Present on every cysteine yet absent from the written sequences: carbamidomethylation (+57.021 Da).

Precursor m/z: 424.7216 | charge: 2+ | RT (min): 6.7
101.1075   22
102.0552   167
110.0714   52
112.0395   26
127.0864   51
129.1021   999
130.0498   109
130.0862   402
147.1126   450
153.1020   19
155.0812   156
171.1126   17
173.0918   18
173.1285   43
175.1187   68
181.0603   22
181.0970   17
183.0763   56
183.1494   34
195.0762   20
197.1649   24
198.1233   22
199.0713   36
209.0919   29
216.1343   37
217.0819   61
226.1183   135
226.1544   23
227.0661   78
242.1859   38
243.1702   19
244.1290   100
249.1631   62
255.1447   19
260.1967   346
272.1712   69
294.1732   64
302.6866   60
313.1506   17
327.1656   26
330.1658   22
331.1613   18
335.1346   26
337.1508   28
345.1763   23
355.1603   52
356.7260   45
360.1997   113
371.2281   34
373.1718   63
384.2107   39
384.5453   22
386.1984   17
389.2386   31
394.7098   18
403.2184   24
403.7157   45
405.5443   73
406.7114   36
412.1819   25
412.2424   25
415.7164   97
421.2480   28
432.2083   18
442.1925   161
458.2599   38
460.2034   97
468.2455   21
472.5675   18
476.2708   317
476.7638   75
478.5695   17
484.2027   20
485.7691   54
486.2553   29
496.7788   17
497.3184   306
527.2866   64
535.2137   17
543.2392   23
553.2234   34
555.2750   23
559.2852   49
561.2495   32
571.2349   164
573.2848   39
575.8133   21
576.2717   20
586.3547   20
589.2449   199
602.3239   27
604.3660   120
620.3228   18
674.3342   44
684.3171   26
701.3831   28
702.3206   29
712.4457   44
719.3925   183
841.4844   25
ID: (ac)-SDKSELK [0.99]
Modifications: acetylation on the N-terminus
Monoisotopic mass: 847.4287 Da
Precursor mass error: -0.1 ppm
Cleavages seen: 6 of 6
Measured neutral mass: 847.429 Da
Annotated peaks:
immonium K: 101.1075
a1: 102.0552
y1-H2O: 129.1021
b1: 130.0498
y1-NH3: 130.0862
y1: 147.1126
internal-KS-H2O: 198.1233
internal-KS: 216.1343
a2: 217.0819
b2-H2O: 227.0661
y2-H2O: 242.1859
y2-NH3: 243.1702
internal-DK: 244.1290
y2: 260.1967
y5-NH3++: 294.1732
y5++: 302.6866
internal-DKS-H2O: 313.1506
internal-SEL: 330.1658
internal-DKS: 331.1613
a3: 345.1763
b3-H2O: 355.1603
y6++: 360.1997
y3-H2O: 371.2281
b3: 373.1718
y3: 389.2386
p-H2O++: 415.7164
a4: 432.2083
b4-H2O: 442.1925
y4-H2O: 458.2599
b4: 460.2034
y4: 476.2708
a5: 561.2495
b5-H2O: 571.2349
y5-H2O: 586.3547
b5: 589.2449
y5: 604.3660
b6-H2O: 684.3171
y6-H2O: 701.3831
y6: 719.3925

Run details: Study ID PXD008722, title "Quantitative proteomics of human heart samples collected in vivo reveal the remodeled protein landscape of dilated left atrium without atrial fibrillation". Source organism: Homo sapiens. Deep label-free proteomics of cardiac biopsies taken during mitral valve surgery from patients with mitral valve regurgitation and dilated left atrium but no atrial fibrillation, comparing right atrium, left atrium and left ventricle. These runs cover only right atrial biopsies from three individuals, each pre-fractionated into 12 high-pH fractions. Experimental condition: material: right atrium biopsy; clinical group: mitral valve regurgitation; fraction: 5. The peptides result from digestion with trypsin. The peptide ions were fragmented by HCD; the mass spectrometer was Q Exactive.